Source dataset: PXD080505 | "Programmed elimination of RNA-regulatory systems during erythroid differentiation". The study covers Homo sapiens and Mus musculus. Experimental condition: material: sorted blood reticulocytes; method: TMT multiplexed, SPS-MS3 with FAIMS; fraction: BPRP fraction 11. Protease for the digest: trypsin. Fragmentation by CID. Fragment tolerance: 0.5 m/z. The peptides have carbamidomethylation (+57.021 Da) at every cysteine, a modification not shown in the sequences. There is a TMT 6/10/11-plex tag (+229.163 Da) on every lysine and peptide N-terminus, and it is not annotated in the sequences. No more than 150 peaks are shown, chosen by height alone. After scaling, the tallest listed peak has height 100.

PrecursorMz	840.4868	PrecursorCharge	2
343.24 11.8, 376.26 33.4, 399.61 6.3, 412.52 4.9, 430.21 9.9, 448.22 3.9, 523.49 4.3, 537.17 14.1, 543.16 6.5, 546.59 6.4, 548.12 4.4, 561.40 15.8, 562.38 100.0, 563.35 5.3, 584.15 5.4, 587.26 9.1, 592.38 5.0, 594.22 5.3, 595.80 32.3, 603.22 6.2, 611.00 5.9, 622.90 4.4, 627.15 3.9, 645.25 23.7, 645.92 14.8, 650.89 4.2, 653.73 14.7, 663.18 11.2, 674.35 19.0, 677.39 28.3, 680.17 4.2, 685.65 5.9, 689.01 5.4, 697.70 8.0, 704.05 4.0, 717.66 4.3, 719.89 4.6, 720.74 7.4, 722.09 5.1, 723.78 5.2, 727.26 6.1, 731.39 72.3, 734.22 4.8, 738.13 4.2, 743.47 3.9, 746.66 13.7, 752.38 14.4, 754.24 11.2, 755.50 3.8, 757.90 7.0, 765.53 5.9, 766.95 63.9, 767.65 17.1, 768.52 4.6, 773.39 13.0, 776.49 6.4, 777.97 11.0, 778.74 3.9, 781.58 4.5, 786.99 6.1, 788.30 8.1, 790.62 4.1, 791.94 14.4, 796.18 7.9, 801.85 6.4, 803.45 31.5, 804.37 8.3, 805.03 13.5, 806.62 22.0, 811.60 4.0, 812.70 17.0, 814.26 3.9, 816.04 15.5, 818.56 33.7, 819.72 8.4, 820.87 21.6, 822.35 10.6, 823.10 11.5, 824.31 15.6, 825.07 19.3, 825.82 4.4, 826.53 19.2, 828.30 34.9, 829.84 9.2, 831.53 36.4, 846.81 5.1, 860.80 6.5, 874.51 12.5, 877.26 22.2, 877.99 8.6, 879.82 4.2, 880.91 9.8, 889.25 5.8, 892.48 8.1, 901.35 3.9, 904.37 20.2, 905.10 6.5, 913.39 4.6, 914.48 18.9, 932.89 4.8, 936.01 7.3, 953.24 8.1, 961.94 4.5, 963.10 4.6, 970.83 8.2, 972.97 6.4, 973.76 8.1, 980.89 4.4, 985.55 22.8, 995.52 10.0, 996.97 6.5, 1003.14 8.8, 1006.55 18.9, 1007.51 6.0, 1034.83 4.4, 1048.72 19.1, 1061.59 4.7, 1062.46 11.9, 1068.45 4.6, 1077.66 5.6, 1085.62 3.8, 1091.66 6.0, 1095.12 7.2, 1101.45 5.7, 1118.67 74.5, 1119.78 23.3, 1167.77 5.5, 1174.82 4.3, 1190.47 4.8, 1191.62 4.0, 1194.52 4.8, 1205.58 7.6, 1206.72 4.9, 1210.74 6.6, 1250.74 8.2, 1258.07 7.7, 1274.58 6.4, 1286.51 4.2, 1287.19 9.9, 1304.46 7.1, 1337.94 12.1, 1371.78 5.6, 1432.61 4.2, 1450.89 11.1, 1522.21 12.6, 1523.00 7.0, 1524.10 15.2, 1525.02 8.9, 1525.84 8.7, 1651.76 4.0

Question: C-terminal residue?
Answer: Residue: lysine (K).

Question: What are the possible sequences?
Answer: LSMLETVDSVK (prob. 99%)

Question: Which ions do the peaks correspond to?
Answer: b1 = 343.24, y1 = 376.26, b2 = 430.21, b3 = 561.40, y3 = 562.38, y3 iso1 = 563.35, b4 = 674.35, y4 = 677.39, y5 = 776.49, b5 = 803.45, b5 iso1 = 804.37, precursor-H2O^2 = 831.53, b6 = 904.37, b7-H2O = 985.55, y7 = 1006.55, y7 iso1 = 1007.51, b8 = 1118.67, b9 = 1205.58, b9 iso1 = 1206.72, y9 = 1250.74

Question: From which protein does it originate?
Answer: Pyridoxal phosphate homeostasis protein (Plpbp, Q9Z2Y8, Mus musculus), residues 111 to 121.

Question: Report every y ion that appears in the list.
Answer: y1, y3, y4, y5, y7 and y9.

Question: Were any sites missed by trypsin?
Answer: It has none.

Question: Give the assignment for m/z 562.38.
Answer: What appears at m/z 562.38 is y3, namely the last 3 residues (SVK), charge 1+.